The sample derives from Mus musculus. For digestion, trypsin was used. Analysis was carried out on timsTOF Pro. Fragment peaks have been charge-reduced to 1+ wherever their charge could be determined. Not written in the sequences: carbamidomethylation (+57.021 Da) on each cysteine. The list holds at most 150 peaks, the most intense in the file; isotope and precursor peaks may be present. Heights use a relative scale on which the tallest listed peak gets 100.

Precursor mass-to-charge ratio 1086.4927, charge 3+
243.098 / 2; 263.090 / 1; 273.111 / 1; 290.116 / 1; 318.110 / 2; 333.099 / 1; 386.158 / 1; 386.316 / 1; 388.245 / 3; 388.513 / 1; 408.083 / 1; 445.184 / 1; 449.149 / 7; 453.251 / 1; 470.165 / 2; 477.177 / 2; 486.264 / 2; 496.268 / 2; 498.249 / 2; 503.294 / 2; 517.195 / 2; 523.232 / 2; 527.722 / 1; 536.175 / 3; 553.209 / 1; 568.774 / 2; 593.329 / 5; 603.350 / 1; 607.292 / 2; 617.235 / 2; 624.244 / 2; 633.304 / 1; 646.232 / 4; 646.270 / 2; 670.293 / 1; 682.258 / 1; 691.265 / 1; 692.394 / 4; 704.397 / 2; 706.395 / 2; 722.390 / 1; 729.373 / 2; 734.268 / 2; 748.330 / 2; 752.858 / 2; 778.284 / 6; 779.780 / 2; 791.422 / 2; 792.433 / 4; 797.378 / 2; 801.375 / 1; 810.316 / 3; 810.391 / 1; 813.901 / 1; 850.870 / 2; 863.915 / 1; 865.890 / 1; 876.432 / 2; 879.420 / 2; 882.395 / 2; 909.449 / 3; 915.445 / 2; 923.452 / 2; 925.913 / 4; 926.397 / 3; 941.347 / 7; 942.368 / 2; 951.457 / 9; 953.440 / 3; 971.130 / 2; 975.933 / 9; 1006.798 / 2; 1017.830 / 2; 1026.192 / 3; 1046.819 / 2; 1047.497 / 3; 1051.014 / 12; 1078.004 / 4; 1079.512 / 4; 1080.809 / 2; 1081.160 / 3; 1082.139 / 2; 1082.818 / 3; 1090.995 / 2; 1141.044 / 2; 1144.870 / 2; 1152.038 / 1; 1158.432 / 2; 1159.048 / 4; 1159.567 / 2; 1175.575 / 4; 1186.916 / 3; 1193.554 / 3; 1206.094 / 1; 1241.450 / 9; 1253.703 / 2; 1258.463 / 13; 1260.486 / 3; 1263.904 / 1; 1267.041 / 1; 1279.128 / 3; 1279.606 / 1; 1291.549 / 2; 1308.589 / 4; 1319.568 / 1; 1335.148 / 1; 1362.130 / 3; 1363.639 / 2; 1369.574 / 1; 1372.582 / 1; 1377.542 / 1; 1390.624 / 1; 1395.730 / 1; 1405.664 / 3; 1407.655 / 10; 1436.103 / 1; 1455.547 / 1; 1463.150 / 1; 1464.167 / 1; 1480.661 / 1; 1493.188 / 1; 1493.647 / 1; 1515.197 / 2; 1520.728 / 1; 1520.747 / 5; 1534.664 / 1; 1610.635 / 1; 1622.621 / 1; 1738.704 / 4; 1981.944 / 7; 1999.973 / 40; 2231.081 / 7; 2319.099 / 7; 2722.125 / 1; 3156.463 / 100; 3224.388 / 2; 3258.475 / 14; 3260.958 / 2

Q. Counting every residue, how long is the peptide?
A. Length: 29 residues.

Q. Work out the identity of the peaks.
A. y5 at 603.350; y6 +T at 704.397; y7 +S at 791.422; y8 +C at 951.457; y9 +Q at 1079.512; y10 +N at 1193.554; y11 +N(+0.98) at 1308.589; y12 +V at 1407.655; y13 +I at 1520.747; y14(2+) +V at 810.391; y16(2+) +PE at 923.452; y18 +PG at 1999.973; y19(2+) +T at 1051.014; y21(2+) +SE at 1159.048; b3 +DAM at 318.110; b4 +M at 449.149; b5 +S at 536.175; b7 +QN at 778.284; b8 +Y at 941.347; b11 +SET at 1258.463; y11-NH3 at 1291.549; y11-NH3(2+) at 646.270; y12-NH3 at 1390.624; y18-H2O at 1981.944; b6-H2O at 646.232; b11-NH3 at 1241.450; a3 at 290.116; precursor-NH3(3+) at 1080.809; internal-QCST at 477.177; internal-PGPEVI at 593.329

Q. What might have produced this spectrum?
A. DAMMSQNYSETPGPEVIVN(+0.98)NQCSTTNLQK
Confidence: 95%

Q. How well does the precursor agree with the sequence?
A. A theoretical m/z of 1086.4847 puts the error at +7.4 ppm.

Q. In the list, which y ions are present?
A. y5, y6, y7, y8, y9, y10, y11, y12, y13, y14, y16, y18, y19 and y21.